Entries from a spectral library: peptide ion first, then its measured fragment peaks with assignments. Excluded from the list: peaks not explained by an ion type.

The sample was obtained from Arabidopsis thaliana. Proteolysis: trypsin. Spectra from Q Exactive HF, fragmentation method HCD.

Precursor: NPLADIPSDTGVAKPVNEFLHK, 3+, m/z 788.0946
147.113:0.15 <y1>
157.098:0.08 <internal GV>
183.150:0.19 <internal PL-28>
184.108:0.11 <a2>
185.093:0.19 <internal PS>
195.076:0.14 <b2-17>
200.140:0.16 <internal AK>
211.145:0.13 <internal PL>
212.103:0.33 <b2>
282.182:0.08 <internal PLA>
284.173:0.27 <y2>
300.120:0.14 <internal PSD>
300.157:0.16 <internal LAD>
307.178:0.16 <b3-18>
308.161:0.40 <b3-17>
325.188:0.44 <b3>
379.200:0.13 <b4-17>
396.226:0.14 <b4>
397.211:0.17 <internal PLAD>
494.225:0.13 <b5-17>
511.252:0.26 <b5>
557.256:0.13 <internal PSDTGV>
624.341:0.11 <b6>
720.408:0.14 <y13^2>
860.957:0.14 <y16-18^2>
869.963:1.00 <y16^2>
926.506:0.17 <y17^2>
965.524:0.08 <y8-18>
983.535:0.56 <y8>
984.013:0.15 <y18^2>
1019.539:0.25 <y19^2>
1111.634:0.11 <y9>
1182.667:0.19 <y10>
Conf.: 90%

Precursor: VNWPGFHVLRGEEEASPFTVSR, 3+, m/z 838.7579
159.092:0.38 <immonium W>
175.119:0.08 <y1>
186.124:0.04 <a2>
197.092:0.04 <b2-17>
201.124:0.04 <internal TV>
214.119:0.23 <b2>
249.123:0.04 <internal FT>
400.198:0.04 <b3>
705.693:0.29 <y19^3>
767.721:0.09 <y20^3>
789.401:0.06 <y14^2>
793.422:0.05 <y7>
833.081:0.04 <parent-17^3>
864.460:0.04 <y8>
907.464:0.14 <y16^2>
971.998:0.07 <y17-18^2>
980.997:0.04 <y17^2>
993.508:0.04 <y9>
1009.511:0.16 <y18^2>
1049.036:0.03 <y19-18^2>
1049.525:0.08 <y19-17^2>
1058.037:1.00 <y19^2>
1122.554:0.03 <y10>
1151.076:0.13 <y20^2>
1308.612:0.03 <y12>
Conf.: 99%

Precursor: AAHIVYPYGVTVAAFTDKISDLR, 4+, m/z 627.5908
143.118:0.07 <internal VA-28>
157.097:0.06 <internal GV>
171.113:0.07 <internal VA>
173.129:0.39 <internal VT-28>
175.119:0.12 <y1>
183.113:0.05 <internal VT-18>
201.123:0.25 <internal VT>
229.118:0.05 <internal DL>
240.134:0.12 <internal GVT-18>
242.150:0.06 <internal VAA>
251.150:0.05 <internal HI>
258.145:0.11 <internal GVT>
272.159:0.11 <internal TVA>
280.140:0.28 <b3>
288.203:1.00 <y2>
318.146:0.06 <internal PYG>
328.185:0.04 <b6^2>
343.198:0.05 <internal TVAA>
365.230:0.06 <a4>
376.709:0.19 <b7^2>
393.225:0.25 <b4>
464.299:0.04 <a5>
474.265:0.06 <y8^2>
486.751:0.09 <b9^2>
490.263:0.15 <y4>
492.294:0.45 <b5>
547.796:0.11 <y9^2>
583.316:0.14 <y10^2>
603.347:0.13 <y5>
618.834:0.40 <y11^2>
655.356:0.84 <b6>
668.368:0.18 <y12^2>
718.891:0.29 <y13^2>
731.443:0.19 <y6>
752.410:0.06 <b7>
768.426:0.05 <y14^2>
796.937:0.17 <y15^2>
846.469:0.19 <y7>
915.471:0.08 <b8>
947.516:0.32 <y8>
972.492:0.28 <b9>
1094.584:0.27 <y9>
1165.620:0.25 <y10>
1236.659:0.27 <y11>
1335.719:0.05 <y12>
Conf.: 99%

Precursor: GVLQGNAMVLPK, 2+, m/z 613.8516
147.113:0.38 <y1>
157.097:0.35 <b2>
226.155:0.17 <y2-18>
244.166:1.00 <y2>
270.181:0.20 <b3>
357.250:0.40 <y3>
456.319:0.11 <y4>
658.402:0.15 <y6>
829.461:0.85 <y8>
940.493:0.27 <y9-17>
957.519:0.30 <y9>
1070.611:0.12 <y10>
Conf.: 99%